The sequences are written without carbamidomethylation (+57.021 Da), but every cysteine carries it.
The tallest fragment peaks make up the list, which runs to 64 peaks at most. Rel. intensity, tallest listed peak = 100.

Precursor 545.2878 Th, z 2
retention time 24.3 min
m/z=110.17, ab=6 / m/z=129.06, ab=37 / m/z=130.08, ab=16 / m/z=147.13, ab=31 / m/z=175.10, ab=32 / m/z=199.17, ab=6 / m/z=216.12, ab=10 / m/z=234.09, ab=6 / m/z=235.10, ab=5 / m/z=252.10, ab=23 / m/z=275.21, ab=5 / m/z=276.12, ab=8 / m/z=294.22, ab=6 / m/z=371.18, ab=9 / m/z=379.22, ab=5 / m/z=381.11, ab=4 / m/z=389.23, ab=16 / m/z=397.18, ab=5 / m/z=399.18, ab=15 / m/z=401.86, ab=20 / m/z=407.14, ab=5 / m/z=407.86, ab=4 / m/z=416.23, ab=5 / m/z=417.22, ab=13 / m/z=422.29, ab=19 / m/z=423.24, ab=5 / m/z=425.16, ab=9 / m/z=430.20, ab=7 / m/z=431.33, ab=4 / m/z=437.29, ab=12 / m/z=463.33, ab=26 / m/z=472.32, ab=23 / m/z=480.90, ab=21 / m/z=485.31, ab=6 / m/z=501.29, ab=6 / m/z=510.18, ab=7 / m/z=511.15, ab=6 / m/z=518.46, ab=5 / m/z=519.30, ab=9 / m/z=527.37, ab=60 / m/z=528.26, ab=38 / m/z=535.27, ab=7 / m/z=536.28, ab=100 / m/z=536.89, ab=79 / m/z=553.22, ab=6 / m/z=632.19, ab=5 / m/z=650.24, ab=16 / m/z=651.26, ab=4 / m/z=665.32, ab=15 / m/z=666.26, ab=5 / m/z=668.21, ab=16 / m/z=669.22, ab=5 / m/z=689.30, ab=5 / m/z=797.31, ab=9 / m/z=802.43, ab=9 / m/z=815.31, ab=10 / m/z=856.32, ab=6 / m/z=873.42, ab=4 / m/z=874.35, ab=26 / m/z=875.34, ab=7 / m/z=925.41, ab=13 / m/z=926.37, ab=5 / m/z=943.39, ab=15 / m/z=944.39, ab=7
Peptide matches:
1. ESAHKDFKK 0.99
PTMs: none | Mass error: -0.4 ppm | Matched intensity: 47% | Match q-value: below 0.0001 | Protein match: Fragile X messenger ribonucleoprotein 1 (Fmr1, P35922) | Position in protein: 144-152 | Organism: Mus musculus
What each peak is:
m/z=110.17, ab=6, annotation=Imm-H / m/z=129.06, ab=37, annotation=y1-H2O / m/z=130.08, ab=16, annotation=n/a / m/z=147.13, ab=31, annotation=y1 / m/z=175.10, ab=32, annotation=n/a / m/z=199.17, ab=6, annotation=b2-H2O / m/z=216.12, ab=10, annotation=n/a / m/z=234.09, ab=6, annotation=n/a / m/z=235.10, ab=5, annotation=n/a / m/z=252.10, ab=23, annotation=n/a / m/z=275.21, ab=5, annotation=y2 / m/z=276.12, ab=8, annotation=n/a / m/z=294.22, ab=6, annotation=n/a / m/z=371.18, ab=9, annotation=n/a / m/z=379.22, ab=5, annotation=n/a / m/z=381.11, ab=4, annotation=n/a / m/z=389.23, ab=16, annotation=n/a / m/z=397.18, ab=5, annotation=a4 / m/z=399.18, ab=15, annotation=n/a / m/z=401.86, ab=20, annotation=y6 2+ / m/z=407.14, ab=5, annotation=b4-H2O / m/z=407.86, ab=4, annotation=n/a / m/z=416.23, ab=5, annotation=n/a / m/z=417.22, ab=13, annotation=n/a / m/z=422.29, ab=19, annotation=y3 / m/z=423.24, ab=5, annotation=y3 M+1 / m/z=425.16, ab=9, annotation=b4 / m/z=430.20, ab=7, annotation=n/a / m/z=431.33, ab=4, annotation=n/a / m/z=437.29, ab=12, annotation=y7 2+ / m/z=463.33, ab=26, annotation=n/a / m/z=472.32, ab=23, annotation=n/a / m/z=480.90, ab=21, annotation=y8 2+ / m/z=485.31, ab=6, annotation=n/a / m/z=501.29, ab=6, annotation=n/a / m/z=510.18, ab=7, annotation=n/a / m/z=511.15, ab=6, annotation=n/a / m/z=518.46, ab=5, annotation=n/a / m/z=519.30, ab=9, annotation=y4-H2O / m/z=527.37, ab=60, annotation=n/a / m/z=528.26, ab=38, annotation=n/a / m/z=535.27, ab=7, annotation=b5-H2O / m/z=536.28, ab=100, annotation=parent-H2O 2+ / m/z=536.89, ab=79, annotation=n/a / m/z=553.22, ab=6, annotation=b5 / m/z=632.19, ab=5, annotation=n/a / m/z=650.24, ab=16, annotation=b6-H2O / m/z=651.26, ab=4, annotation=n/a / m/z=665.32, ab=15, annotation=y5 / m/z=666.26, ab=5, annotation=y5 M+1 / m/z=668.21, ab=16, annotation=b6 / m/z=669.22, ab=5, annotation=b6 M+1 / m/z=689.30, ab=5, annotation=n/a / m/z=797.31, ab=9, annotation=b7-H2O / m/z=802.43, ab=9, annotation=y6 / m/z=815.31, ab=10, annotation=b7 / m/z=856.32, ab=6, annotation=y7-NH3 / m/z=873.42, ab=4, annotation=y7 / m/z=874.35, ab=26, annotation=n/a / m/z=875.34, ab=7, annotation=n/a / m/z=925.41, ab=13, annotation=b8-H2O / m/z=926.37, ab=5, annotation=n/a / m/z=943.39, ab=15, annotation=b8 / m/z=944.39, ab=7, annotation=b8 M+1

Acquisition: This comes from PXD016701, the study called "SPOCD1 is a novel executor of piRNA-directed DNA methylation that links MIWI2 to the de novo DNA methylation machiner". The sample was taken from Mus musculus. The sample: material: foetal testis; time: embryonic day 16.5; genotype: Spocd1 HA-tagged (Spocd1HA/+); treatment: benzonase; extract: anti-HA immunoprecipitation. The sample was digested using trypsin. Fragmentation by HCD; spectra measured on Orbitrap Fusion Lumos. Fragment masses are of low resolution, good to about 0.5 m/z.